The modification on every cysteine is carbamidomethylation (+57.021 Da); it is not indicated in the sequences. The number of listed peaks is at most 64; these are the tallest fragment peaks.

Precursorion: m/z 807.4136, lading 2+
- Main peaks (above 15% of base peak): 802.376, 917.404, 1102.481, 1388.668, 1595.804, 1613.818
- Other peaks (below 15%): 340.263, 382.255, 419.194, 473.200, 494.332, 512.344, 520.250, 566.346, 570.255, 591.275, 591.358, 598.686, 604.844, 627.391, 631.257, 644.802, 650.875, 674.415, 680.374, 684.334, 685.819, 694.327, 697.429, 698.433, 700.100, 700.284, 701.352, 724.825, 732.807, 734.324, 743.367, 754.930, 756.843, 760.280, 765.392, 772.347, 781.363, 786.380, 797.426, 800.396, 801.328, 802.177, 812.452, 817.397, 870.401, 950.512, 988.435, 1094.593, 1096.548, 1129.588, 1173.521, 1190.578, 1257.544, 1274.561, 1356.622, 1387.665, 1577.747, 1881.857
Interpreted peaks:
ion	m/z
p	1613.82
y7	802.38
y8	917.40
y10	1102.48
y9	988.44
y11	1173.52
y12	1274.56
b8	812.45
y12-NH3	1257.54
b3	340.26
y13++	694.33
b11	1094.59
y13	1387.67
b5	512.34
y5	591.28
y13-NH3++	685.82
y4	520.25
y3	419.19
b5-H2O	494.33
b7	697.43
Best candidate: LLLTANADPNATDER [secure, 99%]
Monoisotopic mass: 1612.8057 Da
Explained intensity: 67%
Backbone bonds with an ion: 10 of 14
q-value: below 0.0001
Observed mass: 1612.813 Da

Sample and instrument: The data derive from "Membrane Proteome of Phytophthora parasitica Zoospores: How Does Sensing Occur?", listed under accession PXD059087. The material is from Phytophthora nicotianae. Conditions of this sample: material: zoospore flagella membrane fraction; time: zoospore stage; medium: V8 liquid medium, then 2% water agar for 7 days, zoospores released in water; extract: membrane-enriched (Mem-PER), SDS-PAGE gel band in-gel tryptic digest. Proteins were proteolysed with trypsin. Instrument = timsTOF Pro.